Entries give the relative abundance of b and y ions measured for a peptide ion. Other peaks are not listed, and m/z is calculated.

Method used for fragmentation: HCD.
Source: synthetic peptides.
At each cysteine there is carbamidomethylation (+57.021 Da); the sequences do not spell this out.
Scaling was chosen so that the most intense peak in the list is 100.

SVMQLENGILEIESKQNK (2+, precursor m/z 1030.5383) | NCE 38
1. (147.113, 13) y1
2. (187.108, 100) b2
3. (261.156, 40) y2
4. (318.148, 47) b3
5. (389.214, 30) y3
6. (517.309, 41) y4
7. (559.291, 14) b5
8. (604.341, 85) y5
9. (733.384, 48) y6
10. (846.468, 23) y7
11. (975.511, 38) y8
12. (1088.595, 47) y9
13. (1258.700, 14) y11
14. (1372.743, 17) y12
15. (1543.767, 37) b14

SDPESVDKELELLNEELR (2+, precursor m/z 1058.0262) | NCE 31
1. (175.119, 13) y1
2. (288.203, 13) y2
3. (417.246, 6) y3
4. (429.162, 7) b4
5. (516.194, 8) b5
6. (546.288, 4) y4
7. (615.262, 3) b6
8. (660.331, 13) y5
9. (693.385, 5) y11^2
10. (773.415, 15) y6
11. (843.949, 17) y14^2
12. (886.499, 21) y7
13. (956.997, 100) y16^2
14. (987.427, 9) b9
15. (1014.510, 5) y17^2
16. (1015.542, 25) y8
17. (1100.511, 3) b10
18. (1128.626, 29) y9
19. (1229.553, 3) b11
20. (1257.668, 35) y10
21. (1385.763, 16) y11
22. (1500.790, 29) y12
23. (1599.859, 6) y13
24. (1686.891, 4) y14
25. (1815.933, 3) y15

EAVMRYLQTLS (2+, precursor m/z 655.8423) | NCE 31
1. (106.050, 6) y1
2. (201.087, 45) b2
3. (219.134, 49) y2
4. (300.155, 17) b3
5. (320.182, 11) y3
6. (375.684, 1) b6^2
7. (432.226, 3) b7^2
8. (440.748, 3) y7^2
9. (448.240, 9) y4
10. (496.255, 18) b8^2
11. (506.268, 2) y8^2
12. (546.779, 23) b9^2
13. (561.324, 7) y5
14. (587.297, 20) b5
15. (750.360, 15) b6
16. (863.444, 69) b7
17. (880.489, 11) y7
18. (991.503, 88) b8
19. (1011.529, 22) y8
20. (1092.551, 100) b9
21. (1110.598, 16) y9
22. (1205.635, 1) b10

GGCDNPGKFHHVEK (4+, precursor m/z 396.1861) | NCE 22
1. (115.050, 17) b2
2. (147.113, 5) y1
3. (256.645, 9) y4^2
4. (275.081, 4) b3
5. (276.155, 1) y2
6. (325.174, 1) y5^2
7. (360.198, 10) y9^3
8. (375.224, 3) y3
9. (390.108, 5) b4
10. (398.212, 5) y10^3
11. (398.709, 5) y6^2
12. (436.555, 36) y11^3
13. (462.756, 2) y7^2
14. (479.211, 2) b13^3
15. (489.898, 100) y12^3
16. (491.267, 6) y8^2
17. (504.151, 2) b5
18. (508.905, 10) y13^3
19. (512.283, 4) y4
20. (535.727, 1) b10^2
21. (539.793, 32) y9^2
22. (596.815, 7) y10^2
23. (604.257, 1) b11^2
24. (649.342, 1) y5
25. (654.328, 5) y11^2
26. (796.410, 2) y6

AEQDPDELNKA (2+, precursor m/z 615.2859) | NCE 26
1. (201.087, 42) b2
2. (218.150, 11) y2
3. (329.146, 16) b3
4. (332.193, 15) y3
5. (393.703, 13) y7^2
6. (444.173, 26) b4
7. (445.277, 10) y4
8. (451.217, 1) y8^2
9. (515.246, 33) y9^2
10. (541.225, 2) b5
11. (570.762, 2) b10^2
12. (574.320, 8) y5
13. (579.767, 3) y10^2
14. (656.252, 2) b6
15. (689.346, 5) y6
16. (785.295, 5) b7
17. (786.399, 100) y7
18. (898.379, 8) b8
19. (901.426, 50) y8
20. (1029.485, 29) y9
21. (1140.517, 1) b10
22. (1158.527, 1) y10

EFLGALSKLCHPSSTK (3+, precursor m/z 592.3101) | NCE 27
1. (147.113, 6) y1
2. (248.160, 1) y2
3. (260.142, 1) y5^2
4. (277.118, 21) b2
5. (328.672, 2) y6^2
6. (335.193, 1) y3
7. (390.202, 2) b3
8. (422.225, 1) y4
9. (423.740, 1) b8^2
10. (465.229, 1) y8^2
11. (518.261, 2) b5
12. (519.277, 15) y5
13. (529.277, 3) y9^2
14. (560.297, 1) b10^2
15. (572.793, 22) y10^2
16. (628.826, 2) b11^2
17. (629.335, 28) y11^2
18. (656.336, 4) y6
19. (664.853, 18) y12^2
20. (693.364, 100) y13^2
21. (718.377, 1) b7
22. (749.906, 61) y14^2
23. (814.909, 2) b15^2
24. (816.367, 5) y7
25. (823.440, 3) y15^2
26. (846.472, 3) b8
27. (929.451, 6) y8
28. (959.556, 2) b9
29. (1057.546, 1) y9
30. (1144.578, 2) y10

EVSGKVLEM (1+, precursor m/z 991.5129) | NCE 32
1. (229.118, 10) b2
2. (316.150, 10) b3
3. (373.172, 7) b4
4. (501.267, 44) b5
5. (600.335, 100) b6
6. (619.348, 7) y5
7. (676.370, 8) y6
8. (713.419, 41) b7
9. (763.402, 11) y7
10. (842.462, 18) b8
11. (862.470, 3) y8

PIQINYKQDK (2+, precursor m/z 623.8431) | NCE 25
1. (147.113, 24) y1
2. (211.144, 57) b2
3. (262.140, 14) y2
4. (339.203, 71) b3
5. (390.198, 15) y3
6. (452.287, 19) b4
7. (518.293, 13) y4
8. (518.775, 72) y8^2
9. (550.790, 25) b9^2
10. (566.330, 8) b5
11. (575.317, 44) y9^2
12. (681.357, 15) y5
13. (729.393, 9) b6
14. (795.400, 56) y6
15. (857.488, 8) b7
16. (908.484, 61) y7
17. (985.547, 6) b8
18. (1036.542, 100) y8
19. (1100.573, 21) b9
20. (1149.626, 10) y9

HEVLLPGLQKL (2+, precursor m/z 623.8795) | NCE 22
1. (132.102, 3) y1
2. (260.197, 30) y2
3. (267.109, 87) b2
4. (366.177, 37) b3
5. (388.255, 9) y3
6. (430.255, 7) b8^2
7. (479.261, 31) b4
8. (494.285, 2) b9^2
9. (501.340, 2) y4
10. (555.350, 3) y10^2
11. (558.332, 11) b10^2
12. (592.345, 100) b5
13. (655.414, 90) y6
14. (689.398, 3) b6
15. (746.420, 8) b7
16. (768.498, 24) y7
17. (859.504, 23) b8
18. (881.582, 32) y8
19. (980.650, 66) y9
20. (987.562, 51) b9
21. (1109.693, 28) y10

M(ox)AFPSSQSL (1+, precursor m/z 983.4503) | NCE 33
1. (132.102, 3) y1
2. (219.080, 53) b2
3. (219.134, 5) y2
4. (347.193, 7) y3
5. (366.148, 85) b3
6. (434.225, 5) y4
7. (618.309, 100) y6
8. (765.378, 29) y7